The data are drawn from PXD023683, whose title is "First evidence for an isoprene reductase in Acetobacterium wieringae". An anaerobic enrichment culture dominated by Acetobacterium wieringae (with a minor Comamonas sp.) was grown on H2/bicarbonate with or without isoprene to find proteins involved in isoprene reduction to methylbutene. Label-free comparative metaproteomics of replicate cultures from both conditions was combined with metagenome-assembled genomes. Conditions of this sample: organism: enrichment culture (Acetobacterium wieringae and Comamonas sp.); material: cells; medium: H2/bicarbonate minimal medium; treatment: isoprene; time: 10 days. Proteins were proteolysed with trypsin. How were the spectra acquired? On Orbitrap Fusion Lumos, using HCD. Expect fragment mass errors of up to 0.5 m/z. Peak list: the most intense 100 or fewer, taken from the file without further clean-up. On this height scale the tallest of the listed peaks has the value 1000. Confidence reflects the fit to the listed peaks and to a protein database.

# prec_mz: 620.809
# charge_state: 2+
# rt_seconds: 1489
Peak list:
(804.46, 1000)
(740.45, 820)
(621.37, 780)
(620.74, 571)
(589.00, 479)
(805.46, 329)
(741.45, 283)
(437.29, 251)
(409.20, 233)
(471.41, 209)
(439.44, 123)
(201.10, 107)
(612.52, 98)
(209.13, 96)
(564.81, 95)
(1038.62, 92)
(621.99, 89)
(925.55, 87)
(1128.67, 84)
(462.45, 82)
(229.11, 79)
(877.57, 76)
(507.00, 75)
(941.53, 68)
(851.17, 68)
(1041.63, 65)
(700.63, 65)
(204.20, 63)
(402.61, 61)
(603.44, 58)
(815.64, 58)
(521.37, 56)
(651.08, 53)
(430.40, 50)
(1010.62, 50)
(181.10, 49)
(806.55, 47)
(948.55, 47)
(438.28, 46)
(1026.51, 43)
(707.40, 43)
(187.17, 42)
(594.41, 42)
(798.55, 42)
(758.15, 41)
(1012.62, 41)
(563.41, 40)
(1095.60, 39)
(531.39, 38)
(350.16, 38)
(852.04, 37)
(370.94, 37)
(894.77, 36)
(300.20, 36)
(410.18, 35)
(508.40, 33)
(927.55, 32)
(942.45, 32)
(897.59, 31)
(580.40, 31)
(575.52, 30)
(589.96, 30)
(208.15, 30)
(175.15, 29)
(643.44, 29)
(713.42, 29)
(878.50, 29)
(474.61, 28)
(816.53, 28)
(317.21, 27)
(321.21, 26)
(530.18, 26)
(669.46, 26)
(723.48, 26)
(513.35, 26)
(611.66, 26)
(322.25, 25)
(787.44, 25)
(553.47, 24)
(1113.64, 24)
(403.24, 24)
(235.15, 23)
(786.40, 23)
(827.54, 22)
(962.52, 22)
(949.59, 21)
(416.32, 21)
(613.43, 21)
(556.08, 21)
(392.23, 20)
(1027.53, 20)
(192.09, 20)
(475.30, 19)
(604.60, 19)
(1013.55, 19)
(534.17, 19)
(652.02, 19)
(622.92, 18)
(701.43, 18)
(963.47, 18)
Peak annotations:
mz,ion
175.15,y1+
594.41,y5+
707.40,y6+
804.46,y7+
941.53,y8+
471.41,y8++
1012.62,y9+
229.11,b2+
300.20,b3+
437.29,b4+
786.40,y7-H2O+
787.44,y7-NH3+
948.55,b9-NH3+
201.10,a2+
409.20,a4+
1038.62,a10+
462.45,y8-H2O++ or y4-H2O+
438.28,b4+ isotope
805.46,y7+ isotope
942.45,y8+ isotope
949.59,b9-NH3+ isotope
1013.55,y9+ isotope
Sequence: DIAHPINM(ox)GTR [near certain, 99%]
Modifications: oxidation on M8
Formula: C51H85N17O17S
Calculated mass: 1239.6030 Da
Cleavages seen: 6 of 10